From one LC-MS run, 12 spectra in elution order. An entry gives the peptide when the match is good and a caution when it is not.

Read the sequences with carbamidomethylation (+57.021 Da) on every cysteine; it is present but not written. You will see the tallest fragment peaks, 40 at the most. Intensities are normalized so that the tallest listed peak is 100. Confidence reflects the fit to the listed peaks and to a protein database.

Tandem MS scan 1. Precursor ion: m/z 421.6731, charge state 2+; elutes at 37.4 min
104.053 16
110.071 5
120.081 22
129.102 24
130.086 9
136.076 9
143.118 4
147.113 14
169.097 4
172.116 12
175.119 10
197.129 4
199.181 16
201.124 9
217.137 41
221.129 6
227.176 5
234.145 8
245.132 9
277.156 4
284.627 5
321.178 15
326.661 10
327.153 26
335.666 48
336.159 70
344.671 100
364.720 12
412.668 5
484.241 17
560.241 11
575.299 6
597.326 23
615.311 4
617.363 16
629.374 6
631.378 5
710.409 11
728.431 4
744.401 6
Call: no peptide assigned

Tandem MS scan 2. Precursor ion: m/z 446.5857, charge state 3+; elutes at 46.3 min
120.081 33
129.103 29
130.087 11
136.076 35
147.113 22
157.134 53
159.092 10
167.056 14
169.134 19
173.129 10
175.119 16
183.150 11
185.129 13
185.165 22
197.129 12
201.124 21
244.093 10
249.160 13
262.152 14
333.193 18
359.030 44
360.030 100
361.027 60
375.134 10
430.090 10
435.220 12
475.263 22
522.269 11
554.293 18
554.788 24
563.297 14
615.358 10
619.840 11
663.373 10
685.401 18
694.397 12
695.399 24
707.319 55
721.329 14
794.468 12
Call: unknown

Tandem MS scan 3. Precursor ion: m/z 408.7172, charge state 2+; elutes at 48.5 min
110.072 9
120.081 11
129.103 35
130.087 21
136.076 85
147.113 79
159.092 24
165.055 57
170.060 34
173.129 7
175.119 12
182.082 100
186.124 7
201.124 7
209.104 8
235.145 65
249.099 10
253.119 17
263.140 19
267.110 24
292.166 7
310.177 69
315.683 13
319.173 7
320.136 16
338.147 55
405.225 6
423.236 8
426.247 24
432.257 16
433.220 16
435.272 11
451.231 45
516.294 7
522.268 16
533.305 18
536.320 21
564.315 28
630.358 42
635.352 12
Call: none found

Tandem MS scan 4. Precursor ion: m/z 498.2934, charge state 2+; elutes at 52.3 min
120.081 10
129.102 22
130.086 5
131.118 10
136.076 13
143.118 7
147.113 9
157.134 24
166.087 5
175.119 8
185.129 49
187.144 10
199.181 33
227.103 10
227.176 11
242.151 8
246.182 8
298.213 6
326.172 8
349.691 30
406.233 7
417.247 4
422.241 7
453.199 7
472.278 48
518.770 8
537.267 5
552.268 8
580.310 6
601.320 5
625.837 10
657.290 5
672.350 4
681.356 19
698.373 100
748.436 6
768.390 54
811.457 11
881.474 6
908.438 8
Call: TGVLTYITK, probability 45%; or LLAKM[+15.9949]FGAK with an M+1 precursor, probability 10%; or something else, probability 45%
Assigned peaks (first sequence):
129.102,y1-H2O
130.086,y1-NH3
136.076,imm. Y
147.113,y1
472.278,b5
748.436,b7
Likely interfering peptide: LLSTYLER (2+), giving y1 175.119, b2 227.176, y3 417.247, y4 580.310, y5 681.356, y6 768.390, y7 881.474

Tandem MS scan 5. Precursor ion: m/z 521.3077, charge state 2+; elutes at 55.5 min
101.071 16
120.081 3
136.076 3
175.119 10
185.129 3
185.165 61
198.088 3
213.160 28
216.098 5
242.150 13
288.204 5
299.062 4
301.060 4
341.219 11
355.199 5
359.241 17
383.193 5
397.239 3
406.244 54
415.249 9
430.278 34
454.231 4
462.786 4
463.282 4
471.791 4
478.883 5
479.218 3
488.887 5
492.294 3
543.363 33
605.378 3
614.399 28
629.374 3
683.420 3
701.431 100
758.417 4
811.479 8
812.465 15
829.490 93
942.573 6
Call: ALVEGGGILGR, probability 20%; or ALSVGAAPSLR, probability 10%; or something else, probability 70%
Assigned peaks (first sequence):
175.119,y1
185.129,b2
629.374,y7
758.417,y8
Likely interfering peptide: VLQSALAAIR (2+), giving b2 213.160, y2 288.204, b3 341.219, y3 359.241, y4 430.278, y5 543.363, y6 614.399, y7 701.431, y8 829.490, y9 942.573

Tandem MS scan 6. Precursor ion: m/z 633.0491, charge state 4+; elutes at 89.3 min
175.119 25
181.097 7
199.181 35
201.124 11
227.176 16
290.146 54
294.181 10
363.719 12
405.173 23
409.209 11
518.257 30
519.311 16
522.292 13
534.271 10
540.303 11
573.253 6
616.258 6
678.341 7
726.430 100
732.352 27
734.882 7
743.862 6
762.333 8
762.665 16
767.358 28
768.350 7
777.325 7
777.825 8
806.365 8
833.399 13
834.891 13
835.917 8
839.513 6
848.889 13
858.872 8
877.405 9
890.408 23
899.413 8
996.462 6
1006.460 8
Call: no confident match

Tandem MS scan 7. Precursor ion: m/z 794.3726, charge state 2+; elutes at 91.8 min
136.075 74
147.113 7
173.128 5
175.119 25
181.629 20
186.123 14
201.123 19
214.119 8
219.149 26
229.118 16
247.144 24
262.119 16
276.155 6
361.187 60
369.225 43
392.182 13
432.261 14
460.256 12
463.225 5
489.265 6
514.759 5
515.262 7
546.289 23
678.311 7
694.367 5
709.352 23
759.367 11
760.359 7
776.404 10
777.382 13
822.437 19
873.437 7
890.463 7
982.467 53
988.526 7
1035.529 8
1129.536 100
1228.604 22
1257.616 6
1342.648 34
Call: none found
Some peaks fit a peptide that may have been co-isolated: VFNVFCLYGNVEK (2+), giving y1 147.113, b2 247.144, y2 276.155, b3 361.187, b4 460.256, y4 489.265, y5 546.289, y6 709.352, y7 822.437, y8 982.467, y9 1129.536, y10 1228.604, y11 1342.648

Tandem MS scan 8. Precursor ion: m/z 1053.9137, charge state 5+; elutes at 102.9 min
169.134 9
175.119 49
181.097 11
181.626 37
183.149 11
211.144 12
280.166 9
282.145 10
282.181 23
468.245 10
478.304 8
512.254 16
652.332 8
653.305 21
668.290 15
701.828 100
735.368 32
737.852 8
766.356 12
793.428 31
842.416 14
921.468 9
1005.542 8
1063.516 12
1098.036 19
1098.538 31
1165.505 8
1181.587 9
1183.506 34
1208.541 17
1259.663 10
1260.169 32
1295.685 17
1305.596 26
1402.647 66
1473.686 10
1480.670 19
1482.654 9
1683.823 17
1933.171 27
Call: no peptide assigned

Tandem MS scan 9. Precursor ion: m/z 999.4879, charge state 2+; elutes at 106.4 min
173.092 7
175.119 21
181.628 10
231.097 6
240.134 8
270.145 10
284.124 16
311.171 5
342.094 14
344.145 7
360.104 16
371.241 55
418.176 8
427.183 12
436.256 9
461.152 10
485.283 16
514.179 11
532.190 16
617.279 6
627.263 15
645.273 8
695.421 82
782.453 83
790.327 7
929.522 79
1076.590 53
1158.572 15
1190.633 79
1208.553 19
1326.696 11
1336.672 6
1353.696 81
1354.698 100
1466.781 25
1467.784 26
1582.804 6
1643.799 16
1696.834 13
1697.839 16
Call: unidentified

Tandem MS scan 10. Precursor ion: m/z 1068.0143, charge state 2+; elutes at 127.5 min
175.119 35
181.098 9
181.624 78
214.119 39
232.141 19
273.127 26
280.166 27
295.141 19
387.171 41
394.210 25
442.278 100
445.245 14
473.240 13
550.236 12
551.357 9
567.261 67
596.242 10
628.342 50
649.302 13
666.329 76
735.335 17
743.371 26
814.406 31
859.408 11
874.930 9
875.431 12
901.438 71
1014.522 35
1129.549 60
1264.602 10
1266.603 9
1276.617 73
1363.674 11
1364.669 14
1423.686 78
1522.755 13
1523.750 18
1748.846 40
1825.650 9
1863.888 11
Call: unassigned

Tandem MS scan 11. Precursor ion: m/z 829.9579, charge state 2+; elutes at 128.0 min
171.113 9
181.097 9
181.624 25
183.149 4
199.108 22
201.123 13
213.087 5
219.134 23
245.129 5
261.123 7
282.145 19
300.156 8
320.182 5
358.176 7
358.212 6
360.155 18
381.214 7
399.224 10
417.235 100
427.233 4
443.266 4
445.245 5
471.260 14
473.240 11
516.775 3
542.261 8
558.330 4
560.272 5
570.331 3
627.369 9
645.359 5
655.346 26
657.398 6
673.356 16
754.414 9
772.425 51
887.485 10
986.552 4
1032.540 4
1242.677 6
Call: no confident match

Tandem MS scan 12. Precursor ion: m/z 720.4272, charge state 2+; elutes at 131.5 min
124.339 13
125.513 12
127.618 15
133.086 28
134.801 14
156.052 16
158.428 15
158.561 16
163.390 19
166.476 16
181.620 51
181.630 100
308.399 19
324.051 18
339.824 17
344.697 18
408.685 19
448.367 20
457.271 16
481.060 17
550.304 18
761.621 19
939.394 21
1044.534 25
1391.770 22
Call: none found

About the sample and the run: The biological material was derived from Cricetulus griseus. A non-antibody-producing CHO-K1GS cell line was grown in shake flasks to compare the proteome of exponential and stationary growth phases. Cells were harvested at 96 h (exponential, n = 4 flasks) and at 168 h (stationary, n = 4 flasks) after seeding. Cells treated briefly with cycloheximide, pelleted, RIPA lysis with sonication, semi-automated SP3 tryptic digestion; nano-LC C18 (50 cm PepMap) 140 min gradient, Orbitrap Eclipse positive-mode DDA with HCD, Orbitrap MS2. Recorded for this sample: strain: CHO-K1GS (non-antibody producing); material: cell pellet; medium: CD FortiCHO with 4 mM L-glutamine; treatment: cycloheximide before harvest; dose: 100 µg/ml for 5 min; time: 96 h (exponential phase). The sample was digested using trypsin. These are HCD spectra acquired on Orbitrap Eclipse.